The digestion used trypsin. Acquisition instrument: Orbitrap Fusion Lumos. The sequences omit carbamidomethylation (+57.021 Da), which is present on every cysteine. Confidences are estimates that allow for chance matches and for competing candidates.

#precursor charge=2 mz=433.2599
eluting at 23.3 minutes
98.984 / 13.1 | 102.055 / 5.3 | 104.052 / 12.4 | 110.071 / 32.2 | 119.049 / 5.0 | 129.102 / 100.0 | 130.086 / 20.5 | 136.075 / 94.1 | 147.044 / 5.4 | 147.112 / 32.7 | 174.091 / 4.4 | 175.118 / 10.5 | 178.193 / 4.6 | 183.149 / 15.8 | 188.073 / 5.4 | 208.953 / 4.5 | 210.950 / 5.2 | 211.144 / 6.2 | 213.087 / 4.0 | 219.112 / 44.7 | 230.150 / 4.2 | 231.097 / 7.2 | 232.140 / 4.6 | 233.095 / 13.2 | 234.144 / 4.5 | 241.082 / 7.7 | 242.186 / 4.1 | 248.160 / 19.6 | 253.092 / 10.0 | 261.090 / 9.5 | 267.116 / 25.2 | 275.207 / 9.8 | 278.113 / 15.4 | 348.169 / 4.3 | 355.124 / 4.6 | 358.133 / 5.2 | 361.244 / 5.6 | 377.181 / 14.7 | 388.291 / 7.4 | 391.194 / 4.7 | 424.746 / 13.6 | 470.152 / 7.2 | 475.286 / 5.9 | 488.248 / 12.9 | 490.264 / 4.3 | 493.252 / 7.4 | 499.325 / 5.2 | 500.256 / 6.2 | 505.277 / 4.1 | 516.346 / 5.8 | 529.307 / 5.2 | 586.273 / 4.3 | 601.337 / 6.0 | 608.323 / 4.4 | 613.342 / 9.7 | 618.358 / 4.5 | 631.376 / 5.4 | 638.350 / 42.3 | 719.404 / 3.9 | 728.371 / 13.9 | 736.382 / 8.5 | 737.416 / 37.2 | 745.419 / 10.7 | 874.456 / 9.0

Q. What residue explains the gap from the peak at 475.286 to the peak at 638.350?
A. The match is tyrosine (Y): gap 163.064, residue mass 163.063.

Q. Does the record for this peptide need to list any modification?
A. No.

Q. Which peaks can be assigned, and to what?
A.
147.112,y1+ +K
248.160,y2+ +T
361.244,y3+ +I
475.286,y4+ +N
638.350,y5+ +Y
737.416,y6+ +V
505.277,b4+
618.358,b5+ +I
719.404,b6+ +T
129.102,y1-H2O+
130.086,y1-NH3+
230.150,y2-H2O+
211.144,b2-NH3+
488.248,b4-NH3+
601.337,b5-NH3+
424.746,p-NH3++
377.181,internal VYN
391.194,internal YNI
490.264,internal VYNI
136.075,imm Y

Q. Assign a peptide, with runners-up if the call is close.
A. KVYNITK
Estimated probability: 0.99

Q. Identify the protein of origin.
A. Acyl-CoA 6-desaturase (FADS2, O95864), residues 42 to 48.

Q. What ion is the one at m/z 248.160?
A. The ion y2+ accounts for m/z 248.160: the last 2 residues (TK), charge 1+.

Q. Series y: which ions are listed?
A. y1, y2, y3, y4, y5 and y6.